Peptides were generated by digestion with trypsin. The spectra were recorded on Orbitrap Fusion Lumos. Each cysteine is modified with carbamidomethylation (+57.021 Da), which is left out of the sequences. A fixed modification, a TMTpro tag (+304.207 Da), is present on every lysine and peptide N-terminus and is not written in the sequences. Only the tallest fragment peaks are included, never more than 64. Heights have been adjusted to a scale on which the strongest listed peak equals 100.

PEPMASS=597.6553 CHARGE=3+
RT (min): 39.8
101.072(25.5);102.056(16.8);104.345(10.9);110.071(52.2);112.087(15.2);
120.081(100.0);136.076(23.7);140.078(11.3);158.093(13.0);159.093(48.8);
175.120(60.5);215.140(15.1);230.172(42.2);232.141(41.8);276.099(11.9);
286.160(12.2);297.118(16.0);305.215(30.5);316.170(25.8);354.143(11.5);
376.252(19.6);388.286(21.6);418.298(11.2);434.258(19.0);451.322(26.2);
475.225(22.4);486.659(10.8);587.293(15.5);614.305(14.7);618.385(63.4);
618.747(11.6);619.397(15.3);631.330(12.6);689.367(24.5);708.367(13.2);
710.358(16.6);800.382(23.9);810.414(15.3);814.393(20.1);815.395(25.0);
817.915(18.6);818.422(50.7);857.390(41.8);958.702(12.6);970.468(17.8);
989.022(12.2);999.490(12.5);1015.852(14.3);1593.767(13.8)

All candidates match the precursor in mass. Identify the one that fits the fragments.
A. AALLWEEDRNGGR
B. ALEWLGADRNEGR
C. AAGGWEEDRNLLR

Option B: ALEWLGADRNEGR.

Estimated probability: 99%
What each peak is: 102.056 (immonium E), 112.087 (immonium R-NH3), 158.093 (y1-NH3), 159.093 (immonium W), 175.120 (y1), 232.141 (y2), 305.215 (intact tag), 316.170 (y5²⁺), 376.252 (b1), 475.225 (y4), 587.293 (y10²⁺), 614.305 (y5-NH3), 618.385 (b3), 631.330 (y5), 708.367 (y12²⁺), 857.390 (y8-NH3), 970.468 (y9-NH3)